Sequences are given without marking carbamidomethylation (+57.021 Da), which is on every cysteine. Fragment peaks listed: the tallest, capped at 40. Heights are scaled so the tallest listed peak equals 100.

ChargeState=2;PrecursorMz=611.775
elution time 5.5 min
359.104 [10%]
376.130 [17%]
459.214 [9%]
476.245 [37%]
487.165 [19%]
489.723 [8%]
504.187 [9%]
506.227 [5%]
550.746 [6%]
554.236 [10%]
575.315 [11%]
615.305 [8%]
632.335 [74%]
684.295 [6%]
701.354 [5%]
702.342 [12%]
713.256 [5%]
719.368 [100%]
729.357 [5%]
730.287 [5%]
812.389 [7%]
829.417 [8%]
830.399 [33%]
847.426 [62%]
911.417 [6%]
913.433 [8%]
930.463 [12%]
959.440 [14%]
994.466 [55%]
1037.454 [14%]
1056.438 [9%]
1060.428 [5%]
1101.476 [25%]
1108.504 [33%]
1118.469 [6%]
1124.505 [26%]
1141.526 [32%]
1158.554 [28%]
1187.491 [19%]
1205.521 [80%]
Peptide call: NNM[Oxidation]QSGVNNTK [firm]
Modifications: oxidation on M3; Molecular formula: C46H79N17O20S; Monoisotopic mass: 1221.5408 Da; Matched intensity: 60%; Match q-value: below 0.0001; Species: Mus musculus
Ions assigned:
359.104 [10%] = b3-NH3
376.130 [17%] = b3
459.214 [9%] = unassigned
476.245 [37%] = y4
487.165 [19%] = b4-NH3
489.723 [8%] = unassigned
504.187 [9%] = b4
506.227 [5%] = unassigned
550.746 [6%] = unassigned
554.236 [10%] = unassigned
575.315 [11%] = y5
615.305 [8%] = y6-NH3
632.335 [74%] = y6
684.295 [6%] = unassigned
701.354 [5%] = y7-H2O
702.342 [12%] = y7-NH3
713.256 [5%] = unassigned
719.368 [100%] = y7
729.357 [5%] = unassigned
730.287 [5%] = b7-NH3
812.389 [7%] = unassigned
829.417 [8%] = y8-H2O
830.399 [33%] = y8-NH3
847.426 [62%] = y8
911.417 [6%] = unassigned
913.433 [8%] = unassigned
930.463 [12%] = y9-CH4SO
959.440 [14%] = unassigned
994.466 [55%] = y9
1037.454 [14%] = unassigned
1056.438 [9%] = unassigned
1060.428 [5%] = unassigned
1101.476 [25%] = unassigned
1108.504 [33%] = y10
1118.469 [6%] = unassigned
1124.505 [26%] = unassigned
1141.526 [32%] = unassigned
1158.554 [28%] = unassigned
1187.491 [19%] = unassigned
1205.521 [80%] = unassigned

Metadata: The sample analysed here came from Mus musculus. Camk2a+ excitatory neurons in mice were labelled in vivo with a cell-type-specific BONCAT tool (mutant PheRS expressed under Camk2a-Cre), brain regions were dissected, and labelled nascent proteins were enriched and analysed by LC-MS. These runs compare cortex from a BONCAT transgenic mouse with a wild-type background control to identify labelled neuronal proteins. Experimental condition: extract: BONCAT-labelled protein enrichment (DBCO beads). The proteins had been digested by trypsin. Run on timsTOF Pro.